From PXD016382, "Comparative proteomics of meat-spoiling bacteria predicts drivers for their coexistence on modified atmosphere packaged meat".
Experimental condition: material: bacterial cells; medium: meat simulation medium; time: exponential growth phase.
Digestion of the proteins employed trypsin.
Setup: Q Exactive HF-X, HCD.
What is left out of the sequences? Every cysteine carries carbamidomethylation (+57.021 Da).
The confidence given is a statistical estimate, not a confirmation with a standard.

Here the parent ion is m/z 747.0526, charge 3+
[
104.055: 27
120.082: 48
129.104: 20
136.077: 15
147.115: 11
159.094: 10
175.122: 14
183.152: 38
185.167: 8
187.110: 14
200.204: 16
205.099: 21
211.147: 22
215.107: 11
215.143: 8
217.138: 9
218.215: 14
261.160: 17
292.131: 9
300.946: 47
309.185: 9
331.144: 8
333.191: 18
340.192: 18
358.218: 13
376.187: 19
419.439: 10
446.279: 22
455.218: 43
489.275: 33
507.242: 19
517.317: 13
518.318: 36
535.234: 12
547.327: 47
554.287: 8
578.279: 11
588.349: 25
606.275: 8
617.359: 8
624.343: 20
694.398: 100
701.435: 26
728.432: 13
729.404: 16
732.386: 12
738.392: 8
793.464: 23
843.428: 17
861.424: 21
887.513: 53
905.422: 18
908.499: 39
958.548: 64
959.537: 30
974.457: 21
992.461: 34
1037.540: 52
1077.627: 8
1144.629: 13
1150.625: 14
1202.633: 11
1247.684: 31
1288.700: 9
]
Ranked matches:
- EMDKPFLMPIEDVFTITGR (prob. 0.99)
Modified residues: none; Chemical formula: C101H159N23O30S2; Calculated mass: 2238.1065 Da; Cleavages seen: 11 of 18; Organism: Carnobacterium maltaromaticum; Order not fixed by the main ion series: E1-L7, T17-G18
Peak labels:
imm M 104.06
imm F 120.08
y(1) 175.12
b(5)-H2O(2+) 292.13
y(3) 333.19
PIE internal 340.19
PFL internal 358.22
y(4) 446.28
PIED internal 455.22
y(5) 547.33
PIEDV internal 554.29
y(11)(2+) 624.34
y(6) 694.40
y(7) 793.46
b(7)-H2O 843.43
b(7) 861.42
y(8) 908.50
b(8)-H2O 974.46
b(8) 992.46
y(9) 1037.54
y(10) 1150.63
y(11) 1247.68
Likely interfering peptide: FGSGWAWLVLDGGK (2+, m/z 746.89): y(1) 147.12, b(2) 205.10, y(3) 261.16, y(4) 376.19, y(5) 489.28, b(5) 535.23, b(6) 606.28, y(8) 887.51, y(9) 958.55, y(10) 1144.63